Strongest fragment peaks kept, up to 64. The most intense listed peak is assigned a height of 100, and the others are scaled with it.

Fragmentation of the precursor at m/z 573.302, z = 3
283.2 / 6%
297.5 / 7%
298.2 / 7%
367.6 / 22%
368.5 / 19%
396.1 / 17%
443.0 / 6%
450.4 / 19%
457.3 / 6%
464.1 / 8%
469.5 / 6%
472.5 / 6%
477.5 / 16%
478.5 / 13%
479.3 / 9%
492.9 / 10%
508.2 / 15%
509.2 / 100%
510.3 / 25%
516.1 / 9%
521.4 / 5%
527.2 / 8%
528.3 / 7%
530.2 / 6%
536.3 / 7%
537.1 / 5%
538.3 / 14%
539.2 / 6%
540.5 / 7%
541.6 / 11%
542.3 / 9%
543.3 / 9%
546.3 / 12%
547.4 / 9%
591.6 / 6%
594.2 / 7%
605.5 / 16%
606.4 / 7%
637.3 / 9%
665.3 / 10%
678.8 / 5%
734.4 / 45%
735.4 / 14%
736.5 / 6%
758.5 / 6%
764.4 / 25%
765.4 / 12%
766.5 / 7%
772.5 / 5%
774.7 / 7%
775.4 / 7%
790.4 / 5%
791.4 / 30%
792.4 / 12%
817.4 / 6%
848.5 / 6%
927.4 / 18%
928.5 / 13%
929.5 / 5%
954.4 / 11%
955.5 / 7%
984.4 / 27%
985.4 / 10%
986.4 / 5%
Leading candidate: APSR[+10.0083]QDVYGPQPQVR[+10.0083]
ID confidence: 99%
Not ruled out: none close
Modifications: a heavy SILAC label on R4 and a heavy SILAC label on R15 | Elemental formula: C61[13C]12H116N16[15N]8O23 | Theoretical neutral mass: 1716.8811 Da | Stretches of unproven order: A1-P2, S3-D6, P12-R15
Identified fragments:
283.2 / 6% "unknown"
297.5 / 7% "unknown"
298.2 / 7% "unknown"
367.6 / 22% "unknown"
368.5 / 19% "unknown"
396.1 / 17% "y_7++"
443.0 / 6% "unknown"
450.4 / 19% "unknown"
457.3 / 6% "unknown"
464.1 / 8% "b_8++"
469.5 / 6% "unknown"
472.5 / 6% "unknown"
477.5 / 16% "unknown"
478.5 / 13% "unknown"
479.3 / 9% "unknown"
492.9 / 10% "b_9++"
508.2 / 15% "unknown"
509.2 / 100% "y_4+"
510.3 / 25% "y_4+ isotope"
516.1 / 9% "unknown"
521.4 / 5% "unknown"
527.2 / 8% "y_9++"
528.3 / 7% "unknown"
530.2 / 6% "unknown"
536.3 / 7% "unknown"
537.1 / 5% "unknown"
538.3 / 14% "unknown"
539.2 / 6% "unknown"
540.5 / 7% "unknown"
541.6 / 11% "b_10++"
542.3 / 9% "unknown"
543.3 / 9% "unknown"
546.3 / 12% "unknown"
547.4 / 9% "unknown"
591.6 / 6% "unknown"
594.2 / 7% "unknown"
605.5 / 16% "b_11++"
606.4 / 7% "unknown"
637.3 / 9% "y_5+"
665.3 / 10% "b_6+"
678.8 / 5% "unknown"
734.4 / 45% "y_6+"
735.4 / 14% "y_6+ isotope"
736.5 / 6% "unknown"
758.5 / 6% "unknown"
764.4 / 25% "b_7+"
765.4 / 12% "b_7+ isotope"
766.5 / 7% "unknown"
772.5 / 5% "unknown"
774.7 / 7% "unknown"
775.4 / 7% "y_13++"
790.4 / 5% "unknown"
791.4 / 30% "y_7+"
792.4 / 12% "y_7+ isotope"
817.4 / 6% "unknown"
848.5 / 6% "unknown"
927.4 / 18% "b_8+"
928.5 / 13% "b_8+ isotope"
929.5 / 5% "unknown"
954.4 / 11% "y_8+"
955.5 / 7% "y_8+ isotope"
984.4 / 27% "b_9+"
985.4 / 10% "b_9+ isotope"
986.4 / 5% "unknown"

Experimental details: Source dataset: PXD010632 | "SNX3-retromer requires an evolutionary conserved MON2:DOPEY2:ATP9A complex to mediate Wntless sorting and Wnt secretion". Sampled organism(s): Homo sapiens. Experimental condition: strain: RPE-1; material: cell lysate; extract: GFP nanotrap immunoprecipitation; silac channels: GFP (light), GFP-SNX3 (medium), GFP-SNX12 (heavy). Cleaved with trypsin. Mass spectrometer: LTQ Orbitrap Velos. Fragmentation method: CID. Fragment tolerance: 0.5 m/z.